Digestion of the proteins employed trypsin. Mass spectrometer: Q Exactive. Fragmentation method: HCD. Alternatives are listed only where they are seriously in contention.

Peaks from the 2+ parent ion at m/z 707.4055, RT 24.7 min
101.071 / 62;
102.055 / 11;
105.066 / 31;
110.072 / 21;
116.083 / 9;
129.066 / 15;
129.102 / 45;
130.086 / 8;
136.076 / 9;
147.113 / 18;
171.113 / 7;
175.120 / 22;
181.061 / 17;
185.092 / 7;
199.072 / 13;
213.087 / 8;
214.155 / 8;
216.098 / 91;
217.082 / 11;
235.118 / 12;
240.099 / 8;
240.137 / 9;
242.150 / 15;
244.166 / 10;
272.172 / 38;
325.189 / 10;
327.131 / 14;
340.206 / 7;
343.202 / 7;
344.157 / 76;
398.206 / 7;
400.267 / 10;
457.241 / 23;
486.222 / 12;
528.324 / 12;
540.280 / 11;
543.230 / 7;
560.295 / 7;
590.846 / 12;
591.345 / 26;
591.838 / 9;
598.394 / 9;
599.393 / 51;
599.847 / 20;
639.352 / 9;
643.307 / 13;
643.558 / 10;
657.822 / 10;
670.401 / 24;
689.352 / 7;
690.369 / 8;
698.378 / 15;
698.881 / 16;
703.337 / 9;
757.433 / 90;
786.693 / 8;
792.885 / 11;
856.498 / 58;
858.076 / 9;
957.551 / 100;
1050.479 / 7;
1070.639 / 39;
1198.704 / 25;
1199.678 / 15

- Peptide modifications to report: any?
  No.

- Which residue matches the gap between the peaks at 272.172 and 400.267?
  Delta = 128.095; match: lysine (K) (residue mass 128.095).

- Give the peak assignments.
  175.120: y1 +R
272.172: y2 +P
400.267: y3 +K
528.324: y4 +Q
670.401: y6 +AA
757.433: y7 +S
856.498: y8 +V
957.551: y9 +T
1070.639: y10 +L
1198.704: y11 +Q
599.847: y11 2+
216.098: b2 +SQ
344.157: b3 +Q
457.241: b4 +L
590.846: y11-H2O 2+
199.072: b2-NH3
327.131: b3-NH3
540.280: b5-H2O
639.352: b6-H2O
698.881: prec-NH3 2+
214.155: internal QL-CO
242.150: internal QL
101.071: imm(Q)

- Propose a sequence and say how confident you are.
  SQQLTVSAAQKPR
Posterior probability: 0.99
Runners-up: n/a